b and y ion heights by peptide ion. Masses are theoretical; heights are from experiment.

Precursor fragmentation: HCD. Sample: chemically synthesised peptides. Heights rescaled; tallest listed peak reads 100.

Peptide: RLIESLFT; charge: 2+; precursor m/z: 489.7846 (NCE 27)
120.066  30 [y1]
267.134  24 [y2]
300.179  1 [b5++]
383.277  2 [b3]
512.319  5 [b4]
599.351  20 [b5]
712.435  100 [b6]
859.504  37 [b7]

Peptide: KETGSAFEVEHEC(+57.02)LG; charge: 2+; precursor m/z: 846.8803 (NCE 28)
189.123  3 [y2]
258.145  13 [b2]
349.154  24 [y3]
359.193  11 [b3]
478.197  8 [y4]
503.246  8 [b5]
574.283  11 [b6]
608.286  29 [b11++]
615.255  32 [y5]
672.807  55 [b12++]
721.352  8 [b7]
744.298  29 [y6]
752.822  100 [b13++]
809.364  68 [b14++]
843.367  18 [y7]
850.394  13 [b8]
949.463  18 [b9]
972.409  18 [y8]
1078.505  26 [b10]
1119.478  18 [y9]
1190.515  11 [y10]
1215.564  16 [b11]
1277.547  5 [y11]
1334.568  8 [y12]
1344.607  11 [b12]
1435.616  16 [y13]

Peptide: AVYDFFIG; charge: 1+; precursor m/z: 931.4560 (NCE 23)
171.113  3 [b2]
189.123  1 [y2]
334.176  2 [b3]
336.192  3 [y3]
449.203  19 [b4]
483.260  4 [y4]
596.271  46 [b5]
598.287  2 [y5]
743.340  100 [b6]
761.350  5 [y6]
856.424  59 [b7]

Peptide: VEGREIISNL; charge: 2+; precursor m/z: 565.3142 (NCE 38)
132.102  20 [y1]
229.118  40 [b2]
246.145  18 [y2]
286.140  5 [b3]
333.177  5 [y3]
342.687  3 [b6++]
442.241  16 [b4]
571.283  57 [b5]
684.367  100 [b6]
797.452  42 [b7]
884.484  34 [b8]
901.510  27 [y8]
998.527  28 [b9]
1030.553  10 [y9]

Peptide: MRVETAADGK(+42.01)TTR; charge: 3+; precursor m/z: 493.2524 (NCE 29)
175.119  14 [y1]
258.634  2 [b4++]
274.164  6 [y4++]
276.167  20 [y2]
288.149  5 [b2]
302.674  9 [y5++]
309.157  7 [b5++]
344.676  9 [b6++]
360.188  12 [y6++]
377.214  94 [y3]
380.195  4 [b7++]
395.706  6 [y7++]
437.708  1 [b8++]
516.260  25 [b4]
547.320  19 [y4]
604.341  86 [y5]
617.308  52 [b5]
673.855  1 [y12++]
688.345  100 [b6]
719.368  96 [y6]
759.382  30 [b7]
790.405  42 [y7]
861.442  5 [y8]
874.409  18 [b8]
931.430  10 [b9]